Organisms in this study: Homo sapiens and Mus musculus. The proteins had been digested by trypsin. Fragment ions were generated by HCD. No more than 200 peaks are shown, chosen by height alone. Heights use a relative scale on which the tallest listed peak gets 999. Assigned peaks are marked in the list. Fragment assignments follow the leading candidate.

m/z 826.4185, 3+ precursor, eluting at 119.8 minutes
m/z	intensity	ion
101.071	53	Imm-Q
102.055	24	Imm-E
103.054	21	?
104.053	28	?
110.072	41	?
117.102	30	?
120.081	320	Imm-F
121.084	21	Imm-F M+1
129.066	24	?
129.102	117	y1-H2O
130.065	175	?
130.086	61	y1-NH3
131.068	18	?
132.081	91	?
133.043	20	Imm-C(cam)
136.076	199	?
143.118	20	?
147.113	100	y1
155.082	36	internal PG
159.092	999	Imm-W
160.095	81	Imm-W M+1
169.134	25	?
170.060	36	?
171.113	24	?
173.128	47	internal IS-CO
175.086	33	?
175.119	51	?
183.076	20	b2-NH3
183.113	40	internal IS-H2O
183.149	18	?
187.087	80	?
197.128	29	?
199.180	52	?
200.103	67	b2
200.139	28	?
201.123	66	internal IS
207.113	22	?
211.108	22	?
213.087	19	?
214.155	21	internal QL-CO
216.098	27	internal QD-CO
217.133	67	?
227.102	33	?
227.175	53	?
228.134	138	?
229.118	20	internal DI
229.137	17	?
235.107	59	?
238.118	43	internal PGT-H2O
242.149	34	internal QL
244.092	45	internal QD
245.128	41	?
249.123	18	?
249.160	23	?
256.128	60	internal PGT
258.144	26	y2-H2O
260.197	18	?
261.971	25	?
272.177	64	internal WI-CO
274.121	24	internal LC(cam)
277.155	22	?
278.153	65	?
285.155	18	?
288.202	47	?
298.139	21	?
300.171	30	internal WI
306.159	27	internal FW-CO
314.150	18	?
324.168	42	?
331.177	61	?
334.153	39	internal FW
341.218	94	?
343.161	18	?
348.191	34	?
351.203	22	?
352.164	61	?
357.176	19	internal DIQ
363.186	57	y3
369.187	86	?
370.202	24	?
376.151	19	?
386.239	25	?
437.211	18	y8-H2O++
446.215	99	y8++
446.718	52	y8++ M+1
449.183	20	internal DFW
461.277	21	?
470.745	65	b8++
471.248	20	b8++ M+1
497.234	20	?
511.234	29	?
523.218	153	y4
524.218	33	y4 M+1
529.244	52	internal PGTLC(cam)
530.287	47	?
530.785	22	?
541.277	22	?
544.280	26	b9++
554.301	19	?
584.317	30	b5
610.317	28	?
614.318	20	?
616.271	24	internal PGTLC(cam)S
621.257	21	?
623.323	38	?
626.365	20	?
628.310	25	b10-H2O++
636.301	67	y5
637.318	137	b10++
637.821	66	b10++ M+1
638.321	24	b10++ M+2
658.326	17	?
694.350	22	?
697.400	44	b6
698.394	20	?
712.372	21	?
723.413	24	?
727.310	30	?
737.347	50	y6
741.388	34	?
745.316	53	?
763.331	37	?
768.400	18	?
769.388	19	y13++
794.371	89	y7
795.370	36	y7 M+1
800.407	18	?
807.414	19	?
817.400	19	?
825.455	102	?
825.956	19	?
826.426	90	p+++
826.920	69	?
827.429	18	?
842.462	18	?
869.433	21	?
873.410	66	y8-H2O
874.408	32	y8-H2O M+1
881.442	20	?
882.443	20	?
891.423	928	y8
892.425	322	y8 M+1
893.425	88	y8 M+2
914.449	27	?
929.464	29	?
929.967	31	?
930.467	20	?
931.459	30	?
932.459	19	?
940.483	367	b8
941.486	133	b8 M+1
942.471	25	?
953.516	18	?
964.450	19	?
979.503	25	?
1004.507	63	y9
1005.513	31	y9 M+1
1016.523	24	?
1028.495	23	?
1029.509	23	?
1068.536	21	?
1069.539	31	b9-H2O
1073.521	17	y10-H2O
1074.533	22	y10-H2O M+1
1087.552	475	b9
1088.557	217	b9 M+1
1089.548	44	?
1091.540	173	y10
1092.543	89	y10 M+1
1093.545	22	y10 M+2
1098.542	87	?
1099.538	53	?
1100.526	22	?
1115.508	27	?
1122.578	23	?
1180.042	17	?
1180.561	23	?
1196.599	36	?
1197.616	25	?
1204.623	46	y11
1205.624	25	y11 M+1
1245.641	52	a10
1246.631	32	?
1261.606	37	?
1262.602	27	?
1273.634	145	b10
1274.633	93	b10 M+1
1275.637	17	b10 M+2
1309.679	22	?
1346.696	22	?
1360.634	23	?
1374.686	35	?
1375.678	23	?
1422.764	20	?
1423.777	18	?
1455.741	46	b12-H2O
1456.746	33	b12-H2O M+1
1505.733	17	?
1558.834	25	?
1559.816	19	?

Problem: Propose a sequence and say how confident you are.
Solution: AQLRDIQDFWISLPGTLC(cam)SEK
How sure: 0.99

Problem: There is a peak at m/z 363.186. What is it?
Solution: m/z 363.186 is y3: the last 3 residues (SEK), charge 1+.

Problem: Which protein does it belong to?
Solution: Glypican-1 (Gpc1, Q9QZF2, Mus musculus), residues 383 to 403.

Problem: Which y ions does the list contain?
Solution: y1, y3, y4, y5, y6, y7, y8, y9, y10, y11 and y13.

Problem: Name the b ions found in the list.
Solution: b2, b5, b6, b8, b9 and b10.